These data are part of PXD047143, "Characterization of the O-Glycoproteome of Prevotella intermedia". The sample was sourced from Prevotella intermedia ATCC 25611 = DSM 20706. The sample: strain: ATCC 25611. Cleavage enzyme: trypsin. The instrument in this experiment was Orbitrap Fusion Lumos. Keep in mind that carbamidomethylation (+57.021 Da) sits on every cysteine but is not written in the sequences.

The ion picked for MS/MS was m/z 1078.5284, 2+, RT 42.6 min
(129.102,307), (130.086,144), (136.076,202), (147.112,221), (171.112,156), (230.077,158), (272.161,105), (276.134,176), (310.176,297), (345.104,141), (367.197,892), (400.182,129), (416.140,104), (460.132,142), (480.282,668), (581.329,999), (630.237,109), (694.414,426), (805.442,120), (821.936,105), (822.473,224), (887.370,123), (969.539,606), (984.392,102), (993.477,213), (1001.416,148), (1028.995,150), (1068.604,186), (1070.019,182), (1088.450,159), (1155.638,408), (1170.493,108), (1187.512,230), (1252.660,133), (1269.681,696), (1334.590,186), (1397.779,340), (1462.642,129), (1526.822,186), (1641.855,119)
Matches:
* VANDDDEKNSVFQITLGYK, 95%
* VADDNDEKNSVFQITLGYK, 5%
PTMs: none
Calculated mass: 2155.0433 Da
Precursor mass error: -0.5 ppm
Source protein: Outer membrane protein beta-barrel domain-containing protein (CUB97_09915, A0A2M8M3C3)
Position in protein: 179-197
Observed mass: 2155.042 Da
Interpreted peaks for the first candidate:
* 581.33 = y5+
* 367.20 = y3+
* 1269.68 = y11+
* 480.28 = y4+
* 969.54 = y8+
* 694.41 = y6+
* 1155.64 = y10+
* 1397.78 = y12+
* 129.10 = y1-H2O+
* 310.18 = y2+
* 1187.51 = b11+
* 822.47 = y7+
* 147.11 = y1+
* 993.48 = y17++
* 136.08 = Imm-Y
* 1334.59 = b12+
* 1526.82 = y13+
* 1068.60 = y9+
* 1070.02 = parent-NH3++
* 276.13 = int(FQ)
* 1088.45 = b10+
* 230.08 = int(ND)
* 171.11 = b2+
* 1029.00 = y18++
* 1001.42 = b9+
* 130.09 = y1-NH3+
* 460.13 = int(NDDD)
* 345.10 = int(NDD)
* 1252.66 = y11-NH3+
* 400.18 = b4+
* 1462.64 = b13+
* 887.37 = b8+
* 805.44 = y7-NH3+
* 1641.86 = y14+
* 630.24 = b6+
* 1170.49 = b11-NH3+
* 272.16 = int(TLG)
* 416.14 = int(ANDD)
* 984.39 = b9-NH3+